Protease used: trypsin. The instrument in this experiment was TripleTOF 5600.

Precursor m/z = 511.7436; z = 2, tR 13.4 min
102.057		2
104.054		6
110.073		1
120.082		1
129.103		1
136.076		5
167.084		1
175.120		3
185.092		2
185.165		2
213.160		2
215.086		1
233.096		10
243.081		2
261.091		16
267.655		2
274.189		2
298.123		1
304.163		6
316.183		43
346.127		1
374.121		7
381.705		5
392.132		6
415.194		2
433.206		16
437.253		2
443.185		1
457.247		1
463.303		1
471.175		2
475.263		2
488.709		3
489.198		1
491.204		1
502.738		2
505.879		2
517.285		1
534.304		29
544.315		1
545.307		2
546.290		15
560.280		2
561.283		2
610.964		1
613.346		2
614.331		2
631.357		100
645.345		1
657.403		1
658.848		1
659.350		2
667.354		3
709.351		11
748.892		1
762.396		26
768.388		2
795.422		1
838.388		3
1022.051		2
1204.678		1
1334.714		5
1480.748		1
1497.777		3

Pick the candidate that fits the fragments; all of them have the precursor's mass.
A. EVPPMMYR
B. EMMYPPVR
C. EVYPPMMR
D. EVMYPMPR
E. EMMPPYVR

E fits best. Matched b and y ion counts: 1 for A, 8 for B, 1 for C, 1 for D and 11 for E.

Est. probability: 99%
Ions assigned: a1 at 102.06; immonium M at 104.05; immonium Y at 136.08; y1 at 175.12; a2 at 233.10; b2-H2O at 243.08; b2 at 261.09; y4(2+) at 267.66; y2 at 274.19; y5(2+) at 316.18; b3-H2O at 374.12; y6(2+) at 381.71; b3 at 392.13; y3 at 437.25; int. PPYV at 457.25; b4-H2O at 471.18; prec-H2O(2+) at 502.74; y4-NH3 at 517.29; y4 at 534.30; y5-NH3 at 614.33; y5 at 631.36; y6 at 762.40